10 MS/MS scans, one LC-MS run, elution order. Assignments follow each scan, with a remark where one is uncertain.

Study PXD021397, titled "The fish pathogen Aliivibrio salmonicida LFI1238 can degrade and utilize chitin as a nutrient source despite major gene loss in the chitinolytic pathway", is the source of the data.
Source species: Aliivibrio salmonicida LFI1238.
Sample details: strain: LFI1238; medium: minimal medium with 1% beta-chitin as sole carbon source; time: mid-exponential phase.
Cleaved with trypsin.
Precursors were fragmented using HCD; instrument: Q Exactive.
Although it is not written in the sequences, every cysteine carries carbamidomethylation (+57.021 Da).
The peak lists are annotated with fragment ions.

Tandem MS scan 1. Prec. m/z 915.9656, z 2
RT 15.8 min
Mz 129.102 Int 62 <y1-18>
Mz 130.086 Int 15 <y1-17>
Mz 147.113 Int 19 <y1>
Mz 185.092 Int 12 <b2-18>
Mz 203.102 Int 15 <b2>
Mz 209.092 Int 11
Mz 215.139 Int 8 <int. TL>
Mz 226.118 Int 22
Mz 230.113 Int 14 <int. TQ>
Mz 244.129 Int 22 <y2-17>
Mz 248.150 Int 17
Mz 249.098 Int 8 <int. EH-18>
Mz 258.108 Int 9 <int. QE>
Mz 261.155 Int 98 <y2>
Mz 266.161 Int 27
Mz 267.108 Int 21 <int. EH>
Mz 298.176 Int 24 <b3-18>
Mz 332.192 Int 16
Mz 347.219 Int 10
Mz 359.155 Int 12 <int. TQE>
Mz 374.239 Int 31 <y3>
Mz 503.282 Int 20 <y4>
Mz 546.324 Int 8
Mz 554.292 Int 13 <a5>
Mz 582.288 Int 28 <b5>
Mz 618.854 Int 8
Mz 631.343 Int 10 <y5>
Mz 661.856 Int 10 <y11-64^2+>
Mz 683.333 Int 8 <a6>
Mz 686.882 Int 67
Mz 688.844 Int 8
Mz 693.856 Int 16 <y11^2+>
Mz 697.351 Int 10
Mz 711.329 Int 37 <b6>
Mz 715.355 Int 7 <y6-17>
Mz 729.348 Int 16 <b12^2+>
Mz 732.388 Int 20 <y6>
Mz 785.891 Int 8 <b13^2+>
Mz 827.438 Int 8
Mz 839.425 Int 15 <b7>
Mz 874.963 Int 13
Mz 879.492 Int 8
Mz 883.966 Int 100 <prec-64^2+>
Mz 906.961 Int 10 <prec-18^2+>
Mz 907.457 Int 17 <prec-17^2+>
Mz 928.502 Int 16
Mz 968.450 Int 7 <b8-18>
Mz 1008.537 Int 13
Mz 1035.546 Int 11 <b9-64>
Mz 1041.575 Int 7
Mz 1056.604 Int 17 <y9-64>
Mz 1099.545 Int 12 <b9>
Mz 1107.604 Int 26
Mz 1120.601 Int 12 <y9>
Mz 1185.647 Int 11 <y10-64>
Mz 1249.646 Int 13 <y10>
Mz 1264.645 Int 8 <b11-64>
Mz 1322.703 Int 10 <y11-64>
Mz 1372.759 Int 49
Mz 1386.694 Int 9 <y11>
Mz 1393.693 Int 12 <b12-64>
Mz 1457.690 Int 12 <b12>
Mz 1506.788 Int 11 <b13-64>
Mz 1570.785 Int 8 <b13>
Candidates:
* TTLEHEKM[Oxidation]ITQEINK: near certain
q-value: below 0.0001 | Neutral mass: 1829.917 Da

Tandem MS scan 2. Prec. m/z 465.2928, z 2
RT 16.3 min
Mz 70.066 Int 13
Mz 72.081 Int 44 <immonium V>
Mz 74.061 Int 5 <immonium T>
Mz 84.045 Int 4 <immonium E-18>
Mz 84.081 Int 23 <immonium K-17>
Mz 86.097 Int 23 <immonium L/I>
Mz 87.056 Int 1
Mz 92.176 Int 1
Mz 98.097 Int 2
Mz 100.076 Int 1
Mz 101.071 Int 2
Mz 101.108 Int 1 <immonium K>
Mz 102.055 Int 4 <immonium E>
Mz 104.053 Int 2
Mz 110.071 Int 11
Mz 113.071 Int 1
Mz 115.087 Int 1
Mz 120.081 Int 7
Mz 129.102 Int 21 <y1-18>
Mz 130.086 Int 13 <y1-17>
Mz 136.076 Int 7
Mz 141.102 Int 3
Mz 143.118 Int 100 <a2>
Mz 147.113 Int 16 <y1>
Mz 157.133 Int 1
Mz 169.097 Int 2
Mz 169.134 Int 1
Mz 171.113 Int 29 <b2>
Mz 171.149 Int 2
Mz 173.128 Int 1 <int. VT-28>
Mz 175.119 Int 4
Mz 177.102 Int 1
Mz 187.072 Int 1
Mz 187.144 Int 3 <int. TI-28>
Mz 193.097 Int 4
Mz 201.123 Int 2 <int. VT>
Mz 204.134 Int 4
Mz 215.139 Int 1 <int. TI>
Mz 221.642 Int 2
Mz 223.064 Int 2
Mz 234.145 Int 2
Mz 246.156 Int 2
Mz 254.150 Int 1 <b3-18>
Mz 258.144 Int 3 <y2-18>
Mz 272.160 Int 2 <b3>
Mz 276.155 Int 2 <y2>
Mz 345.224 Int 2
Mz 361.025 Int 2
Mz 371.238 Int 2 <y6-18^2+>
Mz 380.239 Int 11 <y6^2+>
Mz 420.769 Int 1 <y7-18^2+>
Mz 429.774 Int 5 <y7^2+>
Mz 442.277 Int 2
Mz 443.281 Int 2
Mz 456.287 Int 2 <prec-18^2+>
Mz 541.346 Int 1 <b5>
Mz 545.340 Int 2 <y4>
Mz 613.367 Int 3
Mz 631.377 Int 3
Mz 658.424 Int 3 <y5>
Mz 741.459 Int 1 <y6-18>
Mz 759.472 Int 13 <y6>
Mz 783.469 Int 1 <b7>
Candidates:
* AVTIRIEK: near certain
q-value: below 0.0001 | Neutral mass: 928.571 Da

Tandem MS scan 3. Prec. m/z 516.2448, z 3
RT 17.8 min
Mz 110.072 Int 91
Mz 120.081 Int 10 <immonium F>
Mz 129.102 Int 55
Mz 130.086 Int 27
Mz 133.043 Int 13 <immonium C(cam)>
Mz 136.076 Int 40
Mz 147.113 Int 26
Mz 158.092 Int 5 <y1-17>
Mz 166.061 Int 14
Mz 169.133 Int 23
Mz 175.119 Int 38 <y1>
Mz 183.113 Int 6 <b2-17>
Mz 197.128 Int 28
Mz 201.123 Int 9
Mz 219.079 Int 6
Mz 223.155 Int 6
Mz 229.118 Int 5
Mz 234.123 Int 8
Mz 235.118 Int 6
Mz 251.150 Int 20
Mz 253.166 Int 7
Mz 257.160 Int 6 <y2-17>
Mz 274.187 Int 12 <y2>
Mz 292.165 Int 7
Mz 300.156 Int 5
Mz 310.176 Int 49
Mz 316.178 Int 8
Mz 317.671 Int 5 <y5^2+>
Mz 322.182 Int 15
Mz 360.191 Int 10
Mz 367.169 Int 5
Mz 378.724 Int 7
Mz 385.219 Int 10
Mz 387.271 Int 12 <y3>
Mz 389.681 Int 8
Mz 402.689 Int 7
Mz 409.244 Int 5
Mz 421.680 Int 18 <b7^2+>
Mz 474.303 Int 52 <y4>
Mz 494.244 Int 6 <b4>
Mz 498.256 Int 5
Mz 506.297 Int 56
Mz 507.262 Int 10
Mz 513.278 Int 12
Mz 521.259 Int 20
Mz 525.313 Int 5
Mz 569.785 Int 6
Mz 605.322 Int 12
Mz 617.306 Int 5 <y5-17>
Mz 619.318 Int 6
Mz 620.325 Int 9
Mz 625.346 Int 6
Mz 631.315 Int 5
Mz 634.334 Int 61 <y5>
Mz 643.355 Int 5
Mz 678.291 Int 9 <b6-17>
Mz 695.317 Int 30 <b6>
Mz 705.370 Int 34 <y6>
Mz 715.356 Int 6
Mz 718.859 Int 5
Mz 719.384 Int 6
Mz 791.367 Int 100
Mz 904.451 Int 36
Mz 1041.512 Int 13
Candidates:
* KAM[Oxidation]FSNM[Oxidation]ACSLVR: near certain
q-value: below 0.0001 | Neutral mass: 1545.713 Da
Likely interfering peptide: LRDQYDIHPVYK [z=3] - y1 147.113, y2 310.176, b3 385.219, y3 409.244, y4 506.297, b4 513.278, y5 643.355, b6 791.367, b7 904.451, b8 1041.512

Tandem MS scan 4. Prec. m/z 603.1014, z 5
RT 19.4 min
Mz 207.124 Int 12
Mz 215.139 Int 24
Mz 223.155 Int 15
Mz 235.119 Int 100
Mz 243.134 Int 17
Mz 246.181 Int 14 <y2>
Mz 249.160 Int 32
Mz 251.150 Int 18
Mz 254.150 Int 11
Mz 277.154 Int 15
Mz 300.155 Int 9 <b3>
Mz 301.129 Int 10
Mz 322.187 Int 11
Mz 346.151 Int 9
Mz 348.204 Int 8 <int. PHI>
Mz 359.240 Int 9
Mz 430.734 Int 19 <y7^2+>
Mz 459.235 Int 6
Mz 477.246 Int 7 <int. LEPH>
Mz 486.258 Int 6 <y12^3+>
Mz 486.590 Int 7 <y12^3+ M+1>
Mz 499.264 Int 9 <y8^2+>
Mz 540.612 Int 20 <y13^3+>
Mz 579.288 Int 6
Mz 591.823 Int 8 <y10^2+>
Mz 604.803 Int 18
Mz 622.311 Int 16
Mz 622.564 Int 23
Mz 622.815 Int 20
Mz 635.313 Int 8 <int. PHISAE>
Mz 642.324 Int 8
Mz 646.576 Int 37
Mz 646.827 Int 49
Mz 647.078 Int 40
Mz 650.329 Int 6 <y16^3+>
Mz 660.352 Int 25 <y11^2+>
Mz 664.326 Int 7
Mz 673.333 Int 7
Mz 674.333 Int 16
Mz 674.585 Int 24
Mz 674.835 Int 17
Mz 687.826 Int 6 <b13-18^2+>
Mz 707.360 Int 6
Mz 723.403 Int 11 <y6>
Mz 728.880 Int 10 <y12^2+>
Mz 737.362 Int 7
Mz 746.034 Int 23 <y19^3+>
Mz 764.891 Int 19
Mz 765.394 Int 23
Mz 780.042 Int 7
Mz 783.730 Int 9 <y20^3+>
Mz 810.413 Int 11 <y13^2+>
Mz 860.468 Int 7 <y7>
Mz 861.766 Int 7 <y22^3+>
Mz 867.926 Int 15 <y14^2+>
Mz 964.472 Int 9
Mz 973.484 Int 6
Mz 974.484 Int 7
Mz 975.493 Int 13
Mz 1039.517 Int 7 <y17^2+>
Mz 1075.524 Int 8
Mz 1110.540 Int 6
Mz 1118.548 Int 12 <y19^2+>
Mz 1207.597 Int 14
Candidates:
* DALEPHISAETLDYHHGKHHNTYVVK: near certain
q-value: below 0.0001 | Neutral mass: 3010.471 Da

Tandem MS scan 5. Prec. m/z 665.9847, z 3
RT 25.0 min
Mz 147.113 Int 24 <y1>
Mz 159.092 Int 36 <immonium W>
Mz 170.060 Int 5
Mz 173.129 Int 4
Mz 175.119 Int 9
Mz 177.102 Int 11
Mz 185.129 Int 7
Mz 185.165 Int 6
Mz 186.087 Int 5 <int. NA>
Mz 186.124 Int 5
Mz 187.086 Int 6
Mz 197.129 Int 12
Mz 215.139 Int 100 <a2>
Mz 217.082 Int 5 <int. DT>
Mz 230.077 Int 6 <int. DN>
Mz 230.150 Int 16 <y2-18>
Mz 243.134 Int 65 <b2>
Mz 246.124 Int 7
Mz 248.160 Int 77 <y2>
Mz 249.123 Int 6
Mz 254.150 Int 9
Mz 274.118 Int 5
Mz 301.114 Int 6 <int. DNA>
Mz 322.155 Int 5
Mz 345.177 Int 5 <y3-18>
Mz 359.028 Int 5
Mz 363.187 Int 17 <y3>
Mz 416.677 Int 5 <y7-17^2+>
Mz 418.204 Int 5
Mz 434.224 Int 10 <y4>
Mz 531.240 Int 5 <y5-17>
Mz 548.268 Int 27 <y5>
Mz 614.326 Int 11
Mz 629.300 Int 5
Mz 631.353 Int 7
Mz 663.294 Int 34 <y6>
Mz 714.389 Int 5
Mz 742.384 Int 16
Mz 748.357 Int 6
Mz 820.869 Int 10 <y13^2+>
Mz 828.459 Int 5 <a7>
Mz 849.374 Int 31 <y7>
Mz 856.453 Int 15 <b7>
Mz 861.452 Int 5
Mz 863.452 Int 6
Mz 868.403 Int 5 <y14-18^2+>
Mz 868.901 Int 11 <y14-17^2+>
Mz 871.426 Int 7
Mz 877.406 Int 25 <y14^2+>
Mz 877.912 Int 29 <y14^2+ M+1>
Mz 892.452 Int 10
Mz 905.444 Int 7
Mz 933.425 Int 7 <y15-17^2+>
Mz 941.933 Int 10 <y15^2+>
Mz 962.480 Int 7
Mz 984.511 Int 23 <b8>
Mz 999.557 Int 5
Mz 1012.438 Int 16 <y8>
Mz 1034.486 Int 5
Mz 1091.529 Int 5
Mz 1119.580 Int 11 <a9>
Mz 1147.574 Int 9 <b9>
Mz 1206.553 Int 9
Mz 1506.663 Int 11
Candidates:
* LELTRNEQYWDNADTK: near certain
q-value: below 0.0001 | Neutral mass: 1994.932 Da

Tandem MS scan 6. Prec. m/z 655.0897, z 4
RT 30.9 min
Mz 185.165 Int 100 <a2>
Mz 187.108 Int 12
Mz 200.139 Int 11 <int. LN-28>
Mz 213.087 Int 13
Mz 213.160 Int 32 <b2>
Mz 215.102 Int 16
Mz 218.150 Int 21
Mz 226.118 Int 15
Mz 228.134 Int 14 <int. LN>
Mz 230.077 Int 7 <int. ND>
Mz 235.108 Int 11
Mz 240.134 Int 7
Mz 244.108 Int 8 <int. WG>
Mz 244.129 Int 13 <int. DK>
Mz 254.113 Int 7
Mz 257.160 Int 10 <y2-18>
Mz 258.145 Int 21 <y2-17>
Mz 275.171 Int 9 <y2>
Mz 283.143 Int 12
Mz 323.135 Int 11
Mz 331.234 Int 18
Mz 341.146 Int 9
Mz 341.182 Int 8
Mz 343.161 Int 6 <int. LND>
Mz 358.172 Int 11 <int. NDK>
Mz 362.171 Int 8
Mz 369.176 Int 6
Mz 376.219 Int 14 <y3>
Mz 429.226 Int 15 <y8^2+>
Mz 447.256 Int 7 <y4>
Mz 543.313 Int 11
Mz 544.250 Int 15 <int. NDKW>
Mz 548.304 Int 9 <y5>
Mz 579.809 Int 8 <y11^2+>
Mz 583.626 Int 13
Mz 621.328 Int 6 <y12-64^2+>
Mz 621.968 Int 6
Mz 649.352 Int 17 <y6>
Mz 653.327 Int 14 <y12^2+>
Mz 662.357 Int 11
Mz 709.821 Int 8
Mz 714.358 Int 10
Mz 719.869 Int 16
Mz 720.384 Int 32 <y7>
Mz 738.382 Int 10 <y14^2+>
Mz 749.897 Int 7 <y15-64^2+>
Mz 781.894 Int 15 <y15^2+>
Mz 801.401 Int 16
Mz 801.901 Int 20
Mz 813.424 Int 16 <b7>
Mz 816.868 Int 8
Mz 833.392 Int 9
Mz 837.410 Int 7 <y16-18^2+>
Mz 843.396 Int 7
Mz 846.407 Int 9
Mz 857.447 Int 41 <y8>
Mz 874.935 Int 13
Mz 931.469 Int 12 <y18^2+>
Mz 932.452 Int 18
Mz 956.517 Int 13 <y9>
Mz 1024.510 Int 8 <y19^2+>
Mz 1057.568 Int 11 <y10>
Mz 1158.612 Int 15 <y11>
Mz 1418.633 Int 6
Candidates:
* VLNDKWGIESGLM[Oxidation]TTVHATTATQK: near certain
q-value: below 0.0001 | Neutral mass: 2616.330 Da

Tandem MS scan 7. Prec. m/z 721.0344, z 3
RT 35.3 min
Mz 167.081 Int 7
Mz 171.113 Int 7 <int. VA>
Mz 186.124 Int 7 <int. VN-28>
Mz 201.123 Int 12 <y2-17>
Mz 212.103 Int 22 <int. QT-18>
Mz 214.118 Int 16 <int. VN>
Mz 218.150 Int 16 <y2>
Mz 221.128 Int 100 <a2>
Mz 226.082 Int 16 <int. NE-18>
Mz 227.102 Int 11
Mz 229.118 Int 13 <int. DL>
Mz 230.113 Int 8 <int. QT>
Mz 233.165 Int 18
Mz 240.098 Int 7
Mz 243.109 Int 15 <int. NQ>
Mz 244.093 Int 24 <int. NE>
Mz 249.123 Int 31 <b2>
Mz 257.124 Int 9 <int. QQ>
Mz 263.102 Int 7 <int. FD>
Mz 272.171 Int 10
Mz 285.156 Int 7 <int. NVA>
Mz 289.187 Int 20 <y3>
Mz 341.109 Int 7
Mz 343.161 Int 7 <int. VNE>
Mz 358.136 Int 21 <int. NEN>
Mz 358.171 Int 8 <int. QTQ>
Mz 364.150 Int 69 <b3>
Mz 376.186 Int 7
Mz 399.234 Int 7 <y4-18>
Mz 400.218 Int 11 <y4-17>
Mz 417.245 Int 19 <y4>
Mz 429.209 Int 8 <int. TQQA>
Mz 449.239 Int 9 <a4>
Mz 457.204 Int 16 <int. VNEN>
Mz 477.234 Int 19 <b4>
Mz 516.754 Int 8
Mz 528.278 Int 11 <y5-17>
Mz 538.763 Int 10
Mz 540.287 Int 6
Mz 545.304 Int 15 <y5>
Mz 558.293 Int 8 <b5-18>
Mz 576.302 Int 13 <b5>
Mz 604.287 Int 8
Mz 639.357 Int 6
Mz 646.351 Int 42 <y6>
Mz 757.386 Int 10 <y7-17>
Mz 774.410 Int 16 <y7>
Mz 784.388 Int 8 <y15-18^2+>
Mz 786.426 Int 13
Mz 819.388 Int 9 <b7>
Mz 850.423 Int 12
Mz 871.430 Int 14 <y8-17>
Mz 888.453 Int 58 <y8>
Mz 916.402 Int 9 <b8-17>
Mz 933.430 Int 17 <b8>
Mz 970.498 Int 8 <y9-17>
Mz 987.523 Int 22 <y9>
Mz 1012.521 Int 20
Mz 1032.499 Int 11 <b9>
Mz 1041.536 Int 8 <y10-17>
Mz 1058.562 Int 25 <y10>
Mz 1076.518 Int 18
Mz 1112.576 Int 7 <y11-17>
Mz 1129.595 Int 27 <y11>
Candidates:
* TFDLVNENVAAVNQTQQAAK: near certain
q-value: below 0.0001 | Neutral mass: 2160.081 Da
Likely interfering peptide: FLDDAGQQPNPEFVM[Oxidation]NAPR [z=3] - y2 272.171, b3 376.186, y5 604.287, y7 850.423, y9 1076.518

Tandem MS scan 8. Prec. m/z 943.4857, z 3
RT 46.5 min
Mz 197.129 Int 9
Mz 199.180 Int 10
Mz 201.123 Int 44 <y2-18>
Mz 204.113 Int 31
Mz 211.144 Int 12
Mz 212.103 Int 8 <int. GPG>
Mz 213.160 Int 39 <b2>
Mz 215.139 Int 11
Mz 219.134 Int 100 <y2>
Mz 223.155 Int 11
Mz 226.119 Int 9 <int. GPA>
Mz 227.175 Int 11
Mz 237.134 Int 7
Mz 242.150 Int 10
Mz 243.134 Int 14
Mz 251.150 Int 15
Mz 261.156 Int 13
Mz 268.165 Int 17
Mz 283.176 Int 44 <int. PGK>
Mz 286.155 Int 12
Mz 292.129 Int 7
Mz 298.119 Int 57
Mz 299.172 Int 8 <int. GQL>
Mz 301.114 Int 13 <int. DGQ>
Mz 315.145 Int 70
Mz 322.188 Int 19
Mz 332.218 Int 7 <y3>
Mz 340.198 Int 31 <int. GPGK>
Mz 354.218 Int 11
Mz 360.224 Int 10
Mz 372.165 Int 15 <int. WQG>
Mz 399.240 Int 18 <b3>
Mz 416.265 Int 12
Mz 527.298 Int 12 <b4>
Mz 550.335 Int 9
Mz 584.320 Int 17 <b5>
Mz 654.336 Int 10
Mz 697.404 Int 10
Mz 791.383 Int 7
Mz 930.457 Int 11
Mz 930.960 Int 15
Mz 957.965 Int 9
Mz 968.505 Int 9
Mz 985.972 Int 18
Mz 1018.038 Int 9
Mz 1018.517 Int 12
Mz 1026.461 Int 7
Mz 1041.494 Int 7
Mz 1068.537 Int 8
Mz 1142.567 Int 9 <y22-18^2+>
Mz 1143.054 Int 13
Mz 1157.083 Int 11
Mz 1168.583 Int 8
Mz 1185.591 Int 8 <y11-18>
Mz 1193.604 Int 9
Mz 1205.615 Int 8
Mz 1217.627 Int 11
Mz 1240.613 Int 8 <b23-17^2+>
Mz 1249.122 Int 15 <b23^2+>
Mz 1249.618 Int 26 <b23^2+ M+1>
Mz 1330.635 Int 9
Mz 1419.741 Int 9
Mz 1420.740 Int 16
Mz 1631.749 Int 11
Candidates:
* IVWQGPGKPLFM[Oxidation]TGPATHVYDGQLSI: toss-up
Neutral mass: 2827.435 Da

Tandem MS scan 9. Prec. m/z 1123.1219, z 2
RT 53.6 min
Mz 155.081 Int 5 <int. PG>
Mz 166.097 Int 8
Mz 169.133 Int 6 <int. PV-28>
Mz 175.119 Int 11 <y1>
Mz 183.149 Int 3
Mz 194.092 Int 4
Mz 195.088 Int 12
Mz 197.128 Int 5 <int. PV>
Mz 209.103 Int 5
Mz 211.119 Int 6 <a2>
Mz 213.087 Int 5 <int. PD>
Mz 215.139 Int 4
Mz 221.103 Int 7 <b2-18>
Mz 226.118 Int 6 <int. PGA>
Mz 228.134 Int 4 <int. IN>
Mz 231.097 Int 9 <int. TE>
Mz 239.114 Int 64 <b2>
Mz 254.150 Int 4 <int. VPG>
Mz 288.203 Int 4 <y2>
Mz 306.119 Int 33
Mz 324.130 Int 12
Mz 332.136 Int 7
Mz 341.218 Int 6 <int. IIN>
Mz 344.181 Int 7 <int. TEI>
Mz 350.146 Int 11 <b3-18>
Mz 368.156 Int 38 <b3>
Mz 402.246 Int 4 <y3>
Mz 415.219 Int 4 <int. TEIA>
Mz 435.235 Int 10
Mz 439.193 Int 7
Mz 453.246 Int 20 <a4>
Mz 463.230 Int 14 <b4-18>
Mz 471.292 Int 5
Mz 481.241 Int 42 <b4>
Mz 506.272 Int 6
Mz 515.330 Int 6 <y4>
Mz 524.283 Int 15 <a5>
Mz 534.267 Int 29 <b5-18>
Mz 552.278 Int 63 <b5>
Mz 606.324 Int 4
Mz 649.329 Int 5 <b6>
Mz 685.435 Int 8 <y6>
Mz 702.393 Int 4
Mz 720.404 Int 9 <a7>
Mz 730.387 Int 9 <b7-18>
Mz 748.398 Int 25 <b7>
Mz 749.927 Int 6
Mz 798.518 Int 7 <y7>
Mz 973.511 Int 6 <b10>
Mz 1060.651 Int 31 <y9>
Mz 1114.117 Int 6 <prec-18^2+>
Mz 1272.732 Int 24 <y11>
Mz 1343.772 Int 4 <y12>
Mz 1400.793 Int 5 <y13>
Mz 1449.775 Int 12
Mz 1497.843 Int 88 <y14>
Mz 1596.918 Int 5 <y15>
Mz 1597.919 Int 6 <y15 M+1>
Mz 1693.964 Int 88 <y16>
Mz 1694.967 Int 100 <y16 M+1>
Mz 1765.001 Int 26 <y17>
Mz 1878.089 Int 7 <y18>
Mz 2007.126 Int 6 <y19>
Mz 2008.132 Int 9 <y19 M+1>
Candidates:
* HTEIAPVPGAPDYVLGIINLR: near certain
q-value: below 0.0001 | Neutral mass: 2244.229 Da

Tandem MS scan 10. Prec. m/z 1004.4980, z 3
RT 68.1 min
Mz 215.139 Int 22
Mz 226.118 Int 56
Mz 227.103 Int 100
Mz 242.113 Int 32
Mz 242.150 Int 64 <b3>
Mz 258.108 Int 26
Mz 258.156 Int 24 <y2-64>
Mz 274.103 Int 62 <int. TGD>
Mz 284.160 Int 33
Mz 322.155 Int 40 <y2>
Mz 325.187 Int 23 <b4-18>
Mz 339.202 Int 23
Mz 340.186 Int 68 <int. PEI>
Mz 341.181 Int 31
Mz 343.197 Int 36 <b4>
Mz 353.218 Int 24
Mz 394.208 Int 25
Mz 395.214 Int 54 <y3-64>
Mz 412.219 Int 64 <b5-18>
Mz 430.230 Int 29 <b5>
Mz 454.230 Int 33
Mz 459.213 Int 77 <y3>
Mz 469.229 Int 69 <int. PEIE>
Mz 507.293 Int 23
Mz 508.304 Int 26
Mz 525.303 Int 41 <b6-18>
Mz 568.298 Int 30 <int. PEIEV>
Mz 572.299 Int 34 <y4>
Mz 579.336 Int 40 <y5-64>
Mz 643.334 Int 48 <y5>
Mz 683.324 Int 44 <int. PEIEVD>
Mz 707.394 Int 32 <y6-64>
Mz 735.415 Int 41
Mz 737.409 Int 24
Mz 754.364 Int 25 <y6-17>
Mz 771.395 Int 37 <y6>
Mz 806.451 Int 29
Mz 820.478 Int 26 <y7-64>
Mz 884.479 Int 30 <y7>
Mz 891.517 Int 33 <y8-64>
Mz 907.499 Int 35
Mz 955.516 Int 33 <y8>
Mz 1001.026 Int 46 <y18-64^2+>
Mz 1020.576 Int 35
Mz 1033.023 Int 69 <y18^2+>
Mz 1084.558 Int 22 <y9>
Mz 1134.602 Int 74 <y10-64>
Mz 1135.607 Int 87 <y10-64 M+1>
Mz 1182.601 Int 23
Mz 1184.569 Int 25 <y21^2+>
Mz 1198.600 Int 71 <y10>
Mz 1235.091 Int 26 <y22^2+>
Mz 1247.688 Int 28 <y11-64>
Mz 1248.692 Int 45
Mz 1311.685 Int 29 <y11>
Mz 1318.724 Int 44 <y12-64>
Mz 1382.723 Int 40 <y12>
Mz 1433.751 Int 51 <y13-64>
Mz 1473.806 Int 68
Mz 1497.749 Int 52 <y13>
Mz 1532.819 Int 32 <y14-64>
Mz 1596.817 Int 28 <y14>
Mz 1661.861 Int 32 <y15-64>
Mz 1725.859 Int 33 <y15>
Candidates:
* GIATSLTGDMPEIEVDAINEALQALHM[Oxidation]R: near certain
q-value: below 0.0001 | Neutral mass: 3010.472 Da